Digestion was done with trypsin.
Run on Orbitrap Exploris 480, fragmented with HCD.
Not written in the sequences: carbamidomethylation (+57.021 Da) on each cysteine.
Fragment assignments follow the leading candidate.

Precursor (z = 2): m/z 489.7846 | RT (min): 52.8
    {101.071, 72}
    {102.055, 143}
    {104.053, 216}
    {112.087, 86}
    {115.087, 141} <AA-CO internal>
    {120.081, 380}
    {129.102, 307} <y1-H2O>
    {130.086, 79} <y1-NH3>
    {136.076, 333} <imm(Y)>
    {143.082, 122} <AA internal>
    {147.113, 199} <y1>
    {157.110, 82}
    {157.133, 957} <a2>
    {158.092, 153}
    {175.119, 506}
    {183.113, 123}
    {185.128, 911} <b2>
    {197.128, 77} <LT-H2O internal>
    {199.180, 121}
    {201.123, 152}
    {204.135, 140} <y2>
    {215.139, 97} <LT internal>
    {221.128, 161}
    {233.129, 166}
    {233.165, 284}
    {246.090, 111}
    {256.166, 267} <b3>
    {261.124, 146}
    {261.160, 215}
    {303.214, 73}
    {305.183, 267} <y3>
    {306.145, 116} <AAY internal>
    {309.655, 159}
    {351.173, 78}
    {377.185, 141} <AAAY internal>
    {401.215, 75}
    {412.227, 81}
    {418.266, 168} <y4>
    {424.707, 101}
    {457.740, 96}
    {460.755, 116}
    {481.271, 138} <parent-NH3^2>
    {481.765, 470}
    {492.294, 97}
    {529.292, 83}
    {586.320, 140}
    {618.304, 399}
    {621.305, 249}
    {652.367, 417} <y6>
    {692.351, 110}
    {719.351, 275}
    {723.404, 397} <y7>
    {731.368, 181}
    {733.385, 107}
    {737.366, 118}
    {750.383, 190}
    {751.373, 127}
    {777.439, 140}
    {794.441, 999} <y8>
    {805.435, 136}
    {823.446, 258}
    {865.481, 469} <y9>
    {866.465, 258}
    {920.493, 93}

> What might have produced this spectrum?
* LAAAYALTGK | very strong

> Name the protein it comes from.
Outer membrane protein, alpha-2-macroglobulin-like protein (BT_0164, Q8ABE6, Bacteroides thetaiotaomicron), residues 1572 to 1581 (not unique: other genes encoding it, 20).

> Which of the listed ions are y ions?
y1, y2, y3, y4, y6, y7, y8 and y9.

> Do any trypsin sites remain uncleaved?
No, none.

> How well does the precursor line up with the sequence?
The calculated m/z is 489.7846, so the error is +0.1 ppm.